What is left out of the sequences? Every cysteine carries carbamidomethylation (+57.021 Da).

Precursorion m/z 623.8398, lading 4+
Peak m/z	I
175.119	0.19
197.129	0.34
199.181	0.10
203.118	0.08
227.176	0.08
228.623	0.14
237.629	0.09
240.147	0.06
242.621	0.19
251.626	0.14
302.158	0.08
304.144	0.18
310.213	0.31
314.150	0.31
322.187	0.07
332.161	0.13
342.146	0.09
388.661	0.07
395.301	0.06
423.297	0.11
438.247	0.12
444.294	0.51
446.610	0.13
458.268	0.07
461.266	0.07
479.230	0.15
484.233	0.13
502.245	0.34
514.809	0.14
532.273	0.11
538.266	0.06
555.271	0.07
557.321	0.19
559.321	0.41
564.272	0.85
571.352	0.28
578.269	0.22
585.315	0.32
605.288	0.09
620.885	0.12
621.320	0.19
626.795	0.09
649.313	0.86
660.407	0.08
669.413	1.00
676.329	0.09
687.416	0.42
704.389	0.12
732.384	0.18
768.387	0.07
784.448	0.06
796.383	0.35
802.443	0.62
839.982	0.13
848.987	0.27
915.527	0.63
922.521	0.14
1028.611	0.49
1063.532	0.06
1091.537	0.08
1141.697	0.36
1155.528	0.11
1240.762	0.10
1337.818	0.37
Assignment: RM[Oxidation]PTFFE[Dehydrated]TFPVLLLDKDGIVR - moderate, 65% / RM[Oxidation]PTFFET[Dehydrated]FPVLLLDKDGIVR - very low, 25%
Source protein: Photosystem II CP47 reaction center protein (psbB, P37255)
Measured neutral mass: 2491.330 Da
Interpreted peaks (best match):
ion	m/z
y1	175.119
y4	444.294
y5	559.321
y6	687.416
y7	802.443
y8	915.527
y8++	458.268
y9	1028.611
y9++	514.809
y10	1141.697
y10++	571.352
y11	1240.762
y11++	620.885
y12	1337.818
y12++	669.413
y12+++	446.610
y15++	848.987
y16++	922.521
b2	304.144
b4	502.245
b4++	251.626
b5	649.313
b6	796.383
b9	1155.528
b9++	578.269
b10++	626.795
b11++	676.329
y12-H2O++	660.407
y15-H2O++	839.982
b2-CH4SO	240.147
b4-CH4SO	438.247
b4-H2O	484.233
b4-H2O++	242.621
b5-CH4SO	585.315
b6-CH4SO	732.384
b9-CH4SO	1091.537
a5	621.320
a6	768.387
PV internal	197.129
LL-CO internal	199.181
LL internal	227.176
PVL internal	310.213
PVLL internal	423.297

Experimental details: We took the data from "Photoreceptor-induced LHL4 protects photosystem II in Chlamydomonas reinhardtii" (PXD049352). The sample comes from Chlamydomonas reinhardtii. enzyme=trypsin. Tandem mass spectra were obtained on Orbitrap Exploris 480.